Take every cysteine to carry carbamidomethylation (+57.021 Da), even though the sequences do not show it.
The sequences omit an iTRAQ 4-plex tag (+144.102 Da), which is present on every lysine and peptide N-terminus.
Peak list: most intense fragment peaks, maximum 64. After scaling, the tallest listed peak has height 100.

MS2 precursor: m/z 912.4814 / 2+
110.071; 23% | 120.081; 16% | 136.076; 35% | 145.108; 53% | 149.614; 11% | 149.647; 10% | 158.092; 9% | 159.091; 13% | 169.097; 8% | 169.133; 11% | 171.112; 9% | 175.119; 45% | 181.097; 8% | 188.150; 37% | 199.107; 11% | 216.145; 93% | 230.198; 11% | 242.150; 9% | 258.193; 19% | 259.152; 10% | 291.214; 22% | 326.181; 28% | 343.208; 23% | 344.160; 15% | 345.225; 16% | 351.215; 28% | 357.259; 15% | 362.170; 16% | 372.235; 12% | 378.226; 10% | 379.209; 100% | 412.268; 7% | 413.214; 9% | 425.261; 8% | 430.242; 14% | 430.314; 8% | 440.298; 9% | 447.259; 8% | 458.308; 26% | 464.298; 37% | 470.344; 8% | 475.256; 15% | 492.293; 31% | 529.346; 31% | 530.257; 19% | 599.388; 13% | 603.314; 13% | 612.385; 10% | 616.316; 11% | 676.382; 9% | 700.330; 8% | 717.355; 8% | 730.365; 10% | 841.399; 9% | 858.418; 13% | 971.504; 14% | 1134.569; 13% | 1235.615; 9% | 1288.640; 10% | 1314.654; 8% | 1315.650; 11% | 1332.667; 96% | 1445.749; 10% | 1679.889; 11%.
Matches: {"AYLPTYLQNWSPAR": 0.99}
Monoisotopic mass: 1822.9488 Da | Error: -0.3 ppm | Source protein: Protein Flattop (Cfap126, Q6P8X9) | Position in protein: 13-26 | Protein's organism: Mus musculus
Annotated peaks: 175.119 [y1] | 343.208 [y3] | 430.242 [y4] | 616.316 [y5] | 730.365 [y6] | 858.418 [y7] | 971.504 [y8] | 1134.569 [y9] | 1235.615 [y10] | 1332.667 [y11] | 1445.749 [y12] | 216.145 [b1] | 379.209 [b2] | 492.293 [b3] | 158.092 [y1-17] | 326.181 [y3-17] | 413.214 [y4-17] | 841.399 [y7-17] | 1314.654 [y11-18] | 1315.650 [y11-17] | 188.150 [a1] | 351.215 [a2] | 464.298 [a3] | 169.097 [int(PA)] | 171.112 [int(PT-28)] | 181.097 [int(PT-18)] | 199.107 [int(PT)] | 242.150 [int(LQ)] | 344.160 [int(PTY-18)] | 362.170 [int(PTY)] | 475.256 [int(YLPT)] | 603.314 [int(PTYLQ)] | 717.355 [int(PTYLQN)] | 136.076 [Imm-Y] | 159.091 [Imm-W] | 145.108 [whole tag]

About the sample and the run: The specimen is from Mus musculus. Conditions of this sample: material: sperm; itraq mix: Cmtm4 knockout and wild type. Peptides were generated by digestion with trypsin. MS used: Q Exactive.